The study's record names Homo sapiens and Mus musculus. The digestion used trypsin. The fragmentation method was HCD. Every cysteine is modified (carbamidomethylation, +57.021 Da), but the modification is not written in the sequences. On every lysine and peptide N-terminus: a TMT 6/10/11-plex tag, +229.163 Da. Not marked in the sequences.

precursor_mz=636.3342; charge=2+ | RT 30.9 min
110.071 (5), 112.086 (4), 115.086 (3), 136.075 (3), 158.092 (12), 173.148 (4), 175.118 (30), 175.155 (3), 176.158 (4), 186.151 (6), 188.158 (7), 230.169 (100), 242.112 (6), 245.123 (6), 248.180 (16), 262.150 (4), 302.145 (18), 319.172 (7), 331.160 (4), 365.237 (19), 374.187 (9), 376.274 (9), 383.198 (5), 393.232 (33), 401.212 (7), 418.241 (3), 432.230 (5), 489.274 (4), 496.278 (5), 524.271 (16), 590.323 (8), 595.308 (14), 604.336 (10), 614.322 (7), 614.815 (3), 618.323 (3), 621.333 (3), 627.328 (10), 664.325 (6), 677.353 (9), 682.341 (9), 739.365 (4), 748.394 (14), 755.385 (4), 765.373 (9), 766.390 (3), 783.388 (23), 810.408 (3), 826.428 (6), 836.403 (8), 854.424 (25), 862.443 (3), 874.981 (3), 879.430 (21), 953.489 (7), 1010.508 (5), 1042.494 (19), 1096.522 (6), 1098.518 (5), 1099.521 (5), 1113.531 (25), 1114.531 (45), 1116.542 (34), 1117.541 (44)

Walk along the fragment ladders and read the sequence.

Given a precursor m/z of 636.3342 and a charge of 2+, the neutral mass equals 1270.654 Da.

Starting from water plus a proton (19.018), the y series reads from the C-terminus:
y1 175.118: +156.100 = R
y2 262.150: +87.032 = S
y3 319.172: +57.022 = G
y4 418.241: +99.069 = V
y5 489.274: +71.033 = A
y6 590.323: +101.049 = T
y7 677.353: +87.030 = S
y8 748.394: +71.041 = A
y9 879.430: +131.036 = M
The last y ion falls 392.23 short of MH+, which corresponds to Y with the terminal +229.16

b series (read from the N-terminus; start 1.007, a proton):
b1 393.232: +392.225 = Y with the terminal +229.16
b2 524.271: +131.039 = M
b3 595.308: +71.037 = A
b4 682.341: +87.033 = S
b5 783.388: +101.047 = T
b6 854.424: +71.036 = A
b7 953.489: +99.065 = V
b8 1010.508: +57.019 = G
Last b -> MH+ - H2O (whole peptide): 243.14 = a gap that may be R + S (this step gives no order)

With a calculated mass of 1270.654 Da, YMASTAVGSR is the matched peptide.

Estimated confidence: 99%
Peak annotations: intact tag = 230.169 | b1 = 393.232 | y1 = 175.118 | b6 = 854.424 | b5 = 783.388 | y9 = 879.430 | a1 = 365.237 | y3-NH3 = 302.145 | b2 = 524.271 | y8 = 748.394 | b3 = 595.308 | y1-NH3 = 158.092 | prec-H2O²⁺ = 627.328 | y7 = 677.353 | b4 = 682.341 | b5-H2O = 765.373 | y6 = 590.323 | b7 = 953.489 | y3 = 319.172 | y4-NH3 = 401.212 | y2-NH3 = 245.123 | a6 = 826.428 | b4-H2O = 664.325 | b8 = 1010.508 | a2 = 496.278 | imm R-NH3 = 112.086 | y2 = 262.150 | int ASTA = 331.160 | y5 = 489.274 | y4 = 418.241 | imm Y = 136.075